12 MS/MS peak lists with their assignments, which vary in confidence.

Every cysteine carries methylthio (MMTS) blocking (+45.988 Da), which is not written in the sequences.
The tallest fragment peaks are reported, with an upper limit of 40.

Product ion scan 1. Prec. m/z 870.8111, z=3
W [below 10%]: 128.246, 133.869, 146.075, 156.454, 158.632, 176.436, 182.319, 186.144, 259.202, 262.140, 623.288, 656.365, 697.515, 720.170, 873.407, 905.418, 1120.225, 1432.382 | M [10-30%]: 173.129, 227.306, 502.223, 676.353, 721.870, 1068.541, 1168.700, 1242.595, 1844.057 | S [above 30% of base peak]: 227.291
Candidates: no confident match
Observed mass: 2609.411 Da

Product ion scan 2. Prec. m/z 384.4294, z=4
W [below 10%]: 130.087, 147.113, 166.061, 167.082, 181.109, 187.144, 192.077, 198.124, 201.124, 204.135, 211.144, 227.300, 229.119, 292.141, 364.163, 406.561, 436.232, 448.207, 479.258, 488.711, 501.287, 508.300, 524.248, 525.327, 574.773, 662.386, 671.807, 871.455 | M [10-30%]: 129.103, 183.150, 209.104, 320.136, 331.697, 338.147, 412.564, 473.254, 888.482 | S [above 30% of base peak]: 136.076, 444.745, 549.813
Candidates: not identified
Observed mass: 1533.688 Da

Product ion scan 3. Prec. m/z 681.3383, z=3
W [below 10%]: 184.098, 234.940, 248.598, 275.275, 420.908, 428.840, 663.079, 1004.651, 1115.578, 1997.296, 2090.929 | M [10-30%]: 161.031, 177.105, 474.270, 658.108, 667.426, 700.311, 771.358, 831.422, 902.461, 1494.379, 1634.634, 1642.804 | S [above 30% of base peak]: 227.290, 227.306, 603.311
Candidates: no reliable match
Observed mass: 2040.993 Da

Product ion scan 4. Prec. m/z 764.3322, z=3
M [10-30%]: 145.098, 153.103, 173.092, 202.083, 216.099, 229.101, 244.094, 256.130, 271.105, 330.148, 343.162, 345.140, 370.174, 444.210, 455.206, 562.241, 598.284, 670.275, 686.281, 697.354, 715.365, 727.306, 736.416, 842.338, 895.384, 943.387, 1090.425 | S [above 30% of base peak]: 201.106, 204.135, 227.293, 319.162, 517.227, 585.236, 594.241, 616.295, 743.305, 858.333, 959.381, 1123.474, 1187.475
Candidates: no reliable match
Observed mass: 2289.975 Da

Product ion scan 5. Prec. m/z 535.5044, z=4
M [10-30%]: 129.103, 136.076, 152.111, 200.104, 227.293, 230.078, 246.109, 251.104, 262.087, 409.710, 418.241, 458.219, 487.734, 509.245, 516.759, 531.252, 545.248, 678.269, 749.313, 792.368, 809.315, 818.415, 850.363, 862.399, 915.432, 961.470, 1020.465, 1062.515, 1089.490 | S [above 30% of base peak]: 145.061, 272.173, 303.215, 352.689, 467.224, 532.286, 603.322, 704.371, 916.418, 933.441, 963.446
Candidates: no peptide assigned
Observed mass: 2137.988 Da

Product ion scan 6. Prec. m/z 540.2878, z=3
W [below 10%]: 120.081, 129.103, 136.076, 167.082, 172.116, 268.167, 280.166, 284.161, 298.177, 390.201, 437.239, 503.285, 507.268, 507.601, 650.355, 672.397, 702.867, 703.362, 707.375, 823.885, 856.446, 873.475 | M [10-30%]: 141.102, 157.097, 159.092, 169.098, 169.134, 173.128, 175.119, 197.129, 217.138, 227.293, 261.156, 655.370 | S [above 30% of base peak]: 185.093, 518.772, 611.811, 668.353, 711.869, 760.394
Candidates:
1. VPSFKLTGDEGNGVAK | 0.55
Observed mass: 1617.842 Da
Marked peaks: 120.081 -> immonium F, 129.103 -> y1-H2O, 169.134 -> a2, 197.129 -> b2, 280.166 -> b5++, 284.161 -> b3, 507.268 -> y15+++, 507.601 -> y15+++ 13C, 668.353 -> y13++, 702.867 -> y14-H2O++, 703.362 -> y14-NH3++, 711.869 -> y14++, 760.394 -> y15++

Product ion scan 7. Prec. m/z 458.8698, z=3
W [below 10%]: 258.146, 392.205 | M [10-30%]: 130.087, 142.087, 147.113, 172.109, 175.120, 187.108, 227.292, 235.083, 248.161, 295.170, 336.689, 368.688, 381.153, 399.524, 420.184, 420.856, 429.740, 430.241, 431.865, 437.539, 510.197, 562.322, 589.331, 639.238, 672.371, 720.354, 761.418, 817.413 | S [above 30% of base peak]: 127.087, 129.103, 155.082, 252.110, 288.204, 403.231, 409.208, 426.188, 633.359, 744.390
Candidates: no reliable match
Observed mass: 1373.588 Da

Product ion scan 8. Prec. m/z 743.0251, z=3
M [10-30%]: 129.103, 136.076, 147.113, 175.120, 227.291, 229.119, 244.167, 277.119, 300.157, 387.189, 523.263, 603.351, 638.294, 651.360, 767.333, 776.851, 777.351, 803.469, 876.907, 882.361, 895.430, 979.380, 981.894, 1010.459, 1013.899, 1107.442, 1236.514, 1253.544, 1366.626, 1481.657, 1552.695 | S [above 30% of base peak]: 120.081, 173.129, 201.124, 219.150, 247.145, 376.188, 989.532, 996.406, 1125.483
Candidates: none found
Observed mass: 2226.053 Da

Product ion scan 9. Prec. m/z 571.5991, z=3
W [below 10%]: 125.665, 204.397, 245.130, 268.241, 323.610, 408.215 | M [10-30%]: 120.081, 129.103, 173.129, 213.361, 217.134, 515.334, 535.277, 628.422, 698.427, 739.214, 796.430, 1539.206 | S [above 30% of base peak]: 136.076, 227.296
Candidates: no peptide assigned
Observed mass: 1711.775 Da

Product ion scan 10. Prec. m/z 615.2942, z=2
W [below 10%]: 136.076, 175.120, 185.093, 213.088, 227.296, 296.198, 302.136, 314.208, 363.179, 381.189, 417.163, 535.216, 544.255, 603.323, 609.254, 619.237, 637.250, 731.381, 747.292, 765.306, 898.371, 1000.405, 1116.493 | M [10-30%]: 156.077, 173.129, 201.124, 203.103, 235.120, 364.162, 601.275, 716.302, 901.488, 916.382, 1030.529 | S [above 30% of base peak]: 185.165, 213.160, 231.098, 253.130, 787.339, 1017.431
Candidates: no reliable match
Observed mass: 1228.574 Da

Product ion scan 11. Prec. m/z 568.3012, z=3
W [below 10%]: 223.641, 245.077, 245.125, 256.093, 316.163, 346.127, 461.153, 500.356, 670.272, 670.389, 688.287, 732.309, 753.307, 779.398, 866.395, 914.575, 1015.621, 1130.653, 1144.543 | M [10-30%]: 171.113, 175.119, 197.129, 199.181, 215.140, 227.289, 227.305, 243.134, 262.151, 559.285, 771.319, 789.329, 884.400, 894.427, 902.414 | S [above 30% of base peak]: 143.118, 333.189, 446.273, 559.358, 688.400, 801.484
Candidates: unidentified
Observed mass: 1701.882 Da

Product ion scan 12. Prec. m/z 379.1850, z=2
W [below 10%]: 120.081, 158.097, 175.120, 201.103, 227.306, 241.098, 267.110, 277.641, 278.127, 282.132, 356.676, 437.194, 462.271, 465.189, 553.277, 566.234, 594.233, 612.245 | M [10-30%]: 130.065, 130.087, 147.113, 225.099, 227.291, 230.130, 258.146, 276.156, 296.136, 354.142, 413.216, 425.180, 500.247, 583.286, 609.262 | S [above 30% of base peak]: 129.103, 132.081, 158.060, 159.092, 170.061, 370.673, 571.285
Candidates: unassigned
Observed mass: 756.355 Da

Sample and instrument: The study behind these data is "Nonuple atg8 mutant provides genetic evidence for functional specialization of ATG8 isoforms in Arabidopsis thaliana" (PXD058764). The sample was obtained from Arabidopsis thaliana. Sample conditions: strain: Col-0; material: seedlings, 7-day-old; extract: streptavidin pull-down of biotinylated proteins, on-bead trypsin digest. The digestion used trypsin. Acquired on Orbitrap Exploris 480 with HCD.